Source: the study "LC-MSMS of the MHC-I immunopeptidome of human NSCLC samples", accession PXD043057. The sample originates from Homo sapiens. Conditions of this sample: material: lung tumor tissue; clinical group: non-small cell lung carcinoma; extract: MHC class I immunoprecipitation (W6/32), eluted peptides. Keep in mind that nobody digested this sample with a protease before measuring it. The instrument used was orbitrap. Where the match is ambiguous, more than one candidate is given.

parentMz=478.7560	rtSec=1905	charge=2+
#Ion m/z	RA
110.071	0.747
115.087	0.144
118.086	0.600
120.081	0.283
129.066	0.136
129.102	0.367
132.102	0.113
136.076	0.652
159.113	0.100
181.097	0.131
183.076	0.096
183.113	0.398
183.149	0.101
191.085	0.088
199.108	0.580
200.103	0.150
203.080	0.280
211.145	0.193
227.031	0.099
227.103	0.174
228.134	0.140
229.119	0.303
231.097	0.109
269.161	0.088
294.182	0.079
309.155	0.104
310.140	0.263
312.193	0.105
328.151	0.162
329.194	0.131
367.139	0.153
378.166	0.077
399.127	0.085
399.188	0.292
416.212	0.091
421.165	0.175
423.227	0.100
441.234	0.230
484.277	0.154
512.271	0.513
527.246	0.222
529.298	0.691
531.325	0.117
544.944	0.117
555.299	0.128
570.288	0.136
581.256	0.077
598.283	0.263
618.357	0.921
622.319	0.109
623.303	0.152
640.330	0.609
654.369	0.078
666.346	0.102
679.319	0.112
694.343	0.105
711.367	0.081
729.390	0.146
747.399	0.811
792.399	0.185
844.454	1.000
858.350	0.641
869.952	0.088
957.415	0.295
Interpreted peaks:
y(1): 118.09
b(2): 211.15
b(3): 312.19
b(4): 441.23
b(5): 512.27
b(6): 640.33
b(7): 711.37
y(2)-H2O: 228.13
y(2)-NH3: 229.12
b(3)-H2O: 294.18
b(4)-H2O: 423.23
b(6)-H2O: 622.32
b(6)-NH3: 623.30
b(7)-NH3: 694.34
a(2): 183.15
a(5): 484.28
internal-PTE-H2O: 310.14
internal-PTE: 328.15
internal-PTEA: 399.19
internal-PTEAQ: 527.25
internal-PTEAQA: 598.28
Call: LPTEAQAQV 99%
Modified residues: none | Molecular formula: C41H69N11O15 | Calculated monoisotopic mass: 955.4975 Da | Mass error: -0.0 ppm | Explained intensity: 30% | Bonds covered: 7 of 8 | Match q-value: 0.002 | Species: Homo sapiens